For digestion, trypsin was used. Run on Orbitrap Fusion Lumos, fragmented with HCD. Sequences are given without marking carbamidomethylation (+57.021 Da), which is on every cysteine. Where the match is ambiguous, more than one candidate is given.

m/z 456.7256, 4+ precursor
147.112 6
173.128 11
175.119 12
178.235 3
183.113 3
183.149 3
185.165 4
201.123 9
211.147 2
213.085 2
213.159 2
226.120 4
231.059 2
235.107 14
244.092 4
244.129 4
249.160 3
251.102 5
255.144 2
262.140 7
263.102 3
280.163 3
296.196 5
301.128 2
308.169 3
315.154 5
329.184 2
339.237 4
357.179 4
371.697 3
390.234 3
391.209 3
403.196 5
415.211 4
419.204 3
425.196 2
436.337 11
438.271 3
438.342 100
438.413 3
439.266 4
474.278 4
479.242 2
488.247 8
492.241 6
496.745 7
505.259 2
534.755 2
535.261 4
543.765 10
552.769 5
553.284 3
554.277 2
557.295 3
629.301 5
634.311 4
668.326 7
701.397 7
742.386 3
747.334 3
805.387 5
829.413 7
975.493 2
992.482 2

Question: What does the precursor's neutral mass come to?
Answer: (m/z − 1.00728) × 4 = 1822.873 Da.

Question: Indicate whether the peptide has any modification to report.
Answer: None to report.

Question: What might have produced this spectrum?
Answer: ISLQDYEGLHYDKDK (prob. 0.99)

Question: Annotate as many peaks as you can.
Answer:
147.112 → y1
173.128 → a2
183.113 → b2-H2O
201.123 → b2
244.129 → y2-H2O
262.140 → y2
296.196 → b3-H2O
329.184 → internal-SLQ
357.179 → internal-LQD
390.234 → y3
403.196 → y6++
479.242 → y8-H2O++
488.247 → y8++
505.259 → y4
543.765 → y9-H2O++
552.769 → y9++
557.295 → b5
634.311 → y10++
668.326 → y5
747.334 → y12-NH3++
805.387 → y6
975.493 → y8

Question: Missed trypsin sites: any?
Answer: Yes, 1: after K13.

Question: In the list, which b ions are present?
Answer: b2 and b5.

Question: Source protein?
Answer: Diacylglycerol kinase iota (Dgki, D3YWQ0), residues 726 to 740.

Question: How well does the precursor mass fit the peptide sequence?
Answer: The calculated m/z equals 456.7257; accordingly, the error equals -0.2 ppm.